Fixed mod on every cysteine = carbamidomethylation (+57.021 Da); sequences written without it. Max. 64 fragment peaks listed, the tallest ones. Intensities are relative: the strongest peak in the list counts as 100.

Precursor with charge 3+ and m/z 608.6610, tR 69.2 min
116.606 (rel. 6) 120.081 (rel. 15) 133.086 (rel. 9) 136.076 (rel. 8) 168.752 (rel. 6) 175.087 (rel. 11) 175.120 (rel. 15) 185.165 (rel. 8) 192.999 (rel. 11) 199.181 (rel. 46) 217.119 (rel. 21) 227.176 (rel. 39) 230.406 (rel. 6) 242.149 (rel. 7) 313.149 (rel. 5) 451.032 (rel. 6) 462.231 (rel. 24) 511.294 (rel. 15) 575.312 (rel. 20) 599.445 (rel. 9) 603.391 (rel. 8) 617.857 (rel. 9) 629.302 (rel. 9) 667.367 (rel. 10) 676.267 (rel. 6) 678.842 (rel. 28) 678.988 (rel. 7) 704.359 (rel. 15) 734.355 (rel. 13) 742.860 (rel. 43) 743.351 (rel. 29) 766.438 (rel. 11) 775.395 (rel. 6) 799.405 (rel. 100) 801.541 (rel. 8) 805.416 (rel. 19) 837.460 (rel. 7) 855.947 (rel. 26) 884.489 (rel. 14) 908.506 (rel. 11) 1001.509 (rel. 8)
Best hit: LLLQVESLTTELSAER with a sodium ion in place of a proton (+21.982 Da) (unlocalised)
Assignment confidence: 90%
Next best: nothing close
Protein match: Myosin-14 (MYH14, Q7Z406)
Position in protein: 1779-1794
Species: Homo sapiens
Measured neutral mass: 1822.961 Da
Fragment matches: 175.120: y1, 199.181: a2, 227.176: b2, 242.149: internal LQ, 462.231: y4, 575.312: y5, 629.302: y11²⁺, 678.842: y12²⁺, 704.359: y6, 734.355: y13-NH3²⁺, 742.860: y13²⁺, 799.405: y14²⁺, 805.416: y7, 855.947: y15²⁺, 1001.509: y9-H2O

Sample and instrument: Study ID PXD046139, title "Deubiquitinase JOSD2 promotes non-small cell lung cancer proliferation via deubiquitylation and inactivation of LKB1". Taxon: Homo sapiens. Sample conditions: material: cell lysate affinity pull-down. The enzyme used for digestion was trypsin. Note that the data were acquired on Q Exactive Plus with HCD fragmentation.